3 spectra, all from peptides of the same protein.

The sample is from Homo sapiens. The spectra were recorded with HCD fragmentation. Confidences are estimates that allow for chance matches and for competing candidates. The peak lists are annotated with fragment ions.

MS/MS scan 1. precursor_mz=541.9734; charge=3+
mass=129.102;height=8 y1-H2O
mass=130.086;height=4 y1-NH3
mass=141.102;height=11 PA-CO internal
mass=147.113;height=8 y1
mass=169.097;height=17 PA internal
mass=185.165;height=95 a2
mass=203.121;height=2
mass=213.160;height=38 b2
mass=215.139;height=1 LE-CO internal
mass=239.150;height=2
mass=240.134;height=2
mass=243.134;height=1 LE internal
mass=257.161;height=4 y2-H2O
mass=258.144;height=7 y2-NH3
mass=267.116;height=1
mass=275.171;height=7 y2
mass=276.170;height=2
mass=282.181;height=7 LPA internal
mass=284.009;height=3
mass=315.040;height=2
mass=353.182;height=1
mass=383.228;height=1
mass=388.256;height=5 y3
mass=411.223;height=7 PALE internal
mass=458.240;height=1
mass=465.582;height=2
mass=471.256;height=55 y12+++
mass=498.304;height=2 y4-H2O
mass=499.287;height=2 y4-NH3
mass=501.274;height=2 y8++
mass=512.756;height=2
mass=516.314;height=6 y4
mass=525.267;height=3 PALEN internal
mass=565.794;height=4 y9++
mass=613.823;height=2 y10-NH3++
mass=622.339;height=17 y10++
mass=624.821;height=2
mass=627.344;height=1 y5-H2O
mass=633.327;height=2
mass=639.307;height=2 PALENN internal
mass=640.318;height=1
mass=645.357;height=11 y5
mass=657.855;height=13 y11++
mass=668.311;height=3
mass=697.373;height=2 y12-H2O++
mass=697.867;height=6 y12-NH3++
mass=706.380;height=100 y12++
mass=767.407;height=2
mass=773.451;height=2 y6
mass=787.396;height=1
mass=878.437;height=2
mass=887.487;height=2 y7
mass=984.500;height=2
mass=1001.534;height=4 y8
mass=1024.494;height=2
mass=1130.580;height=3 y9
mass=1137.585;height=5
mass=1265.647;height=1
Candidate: VLPALENNKEQIQK, probability 0.99

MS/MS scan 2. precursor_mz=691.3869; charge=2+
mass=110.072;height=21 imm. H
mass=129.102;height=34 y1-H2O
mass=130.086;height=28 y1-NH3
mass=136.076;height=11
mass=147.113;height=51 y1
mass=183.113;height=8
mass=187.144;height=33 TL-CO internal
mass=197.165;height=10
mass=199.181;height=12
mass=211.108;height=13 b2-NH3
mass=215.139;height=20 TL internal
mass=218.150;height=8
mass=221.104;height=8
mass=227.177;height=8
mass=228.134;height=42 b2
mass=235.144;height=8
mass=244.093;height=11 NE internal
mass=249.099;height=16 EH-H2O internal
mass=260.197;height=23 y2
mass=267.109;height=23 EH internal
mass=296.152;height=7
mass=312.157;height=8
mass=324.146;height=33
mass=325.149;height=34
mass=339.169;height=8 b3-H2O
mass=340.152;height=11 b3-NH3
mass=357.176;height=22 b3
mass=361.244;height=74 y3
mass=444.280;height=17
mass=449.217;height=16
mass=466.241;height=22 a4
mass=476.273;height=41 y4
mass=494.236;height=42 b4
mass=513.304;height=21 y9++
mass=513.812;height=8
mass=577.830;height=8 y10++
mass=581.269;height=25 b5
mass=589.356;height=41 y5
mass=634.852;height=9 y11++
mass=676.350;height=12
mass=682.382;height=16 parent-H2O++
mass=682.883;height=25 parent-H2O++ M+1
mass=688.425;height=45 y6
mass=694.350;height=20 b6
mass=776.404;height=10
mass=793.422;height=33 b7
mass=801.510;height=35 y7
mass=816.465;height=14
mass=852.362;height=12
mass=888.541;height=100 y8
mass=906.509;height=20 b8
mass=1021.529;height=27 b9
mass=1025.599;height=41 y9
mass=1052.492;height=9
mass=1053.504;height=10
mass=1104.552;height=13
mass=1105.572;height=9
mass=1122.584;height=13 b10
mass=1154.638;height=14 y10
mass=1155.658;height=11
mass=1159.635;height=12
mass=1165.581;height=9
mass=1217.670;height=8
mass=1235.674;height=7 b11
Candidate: LNEHSLVIDTLK, probability 0.99

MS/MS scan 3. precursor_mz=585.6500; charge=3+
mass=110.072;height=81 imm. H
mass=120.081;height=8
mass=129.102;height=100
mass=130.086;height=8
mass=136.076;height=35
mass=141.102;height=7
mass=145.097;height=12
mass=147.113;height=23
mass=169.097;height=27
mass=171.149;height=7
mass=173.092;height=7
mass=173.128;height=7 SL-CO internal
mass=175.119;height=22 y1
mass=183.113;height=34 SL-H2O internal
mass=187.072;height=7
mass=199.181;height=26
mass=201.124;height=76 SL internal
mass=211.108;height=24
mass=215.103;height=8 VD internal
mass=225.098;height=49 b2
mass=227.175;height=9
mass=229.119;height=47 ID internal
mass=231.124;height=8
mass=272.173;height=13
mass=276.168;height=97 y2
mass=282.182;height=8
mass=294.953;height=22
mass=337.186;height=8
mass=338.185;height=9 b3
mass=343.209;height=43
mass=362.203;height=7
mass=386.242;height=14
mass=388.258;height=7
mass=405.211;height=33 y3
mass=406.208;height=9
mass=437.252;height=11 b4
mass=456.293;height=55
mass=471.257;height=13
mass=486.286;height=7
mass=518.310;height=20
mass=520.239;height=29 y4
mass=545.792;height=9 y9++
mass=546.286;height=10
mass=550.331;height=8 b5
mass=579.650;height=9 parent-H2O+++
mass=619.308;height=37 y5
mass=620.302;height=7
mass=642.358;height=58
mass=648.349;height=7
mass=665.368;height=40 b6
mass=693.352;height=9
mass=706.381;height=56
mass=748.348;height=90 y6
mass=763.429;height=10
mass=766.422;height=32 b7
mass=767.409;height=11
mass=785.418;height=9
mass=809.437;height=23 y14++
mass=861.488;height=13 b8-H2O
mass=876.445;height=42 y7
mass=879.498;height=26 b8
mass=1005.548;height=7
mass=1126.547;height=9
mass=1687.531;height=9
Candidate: HSLVIDTLKEVDETR, probability 0.99

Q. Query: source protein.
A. Prefoldin subunit 2 (PFDN2, Q9UHV9).

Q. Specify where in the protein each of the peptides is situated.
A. LNEHSLVIDTLK (51-62), HSLVIDTLKEVDETR (54-68), VLPALENNKEQIQK (86-99).

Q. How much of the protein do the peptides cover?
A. A total of 32 of 154 residues (21%).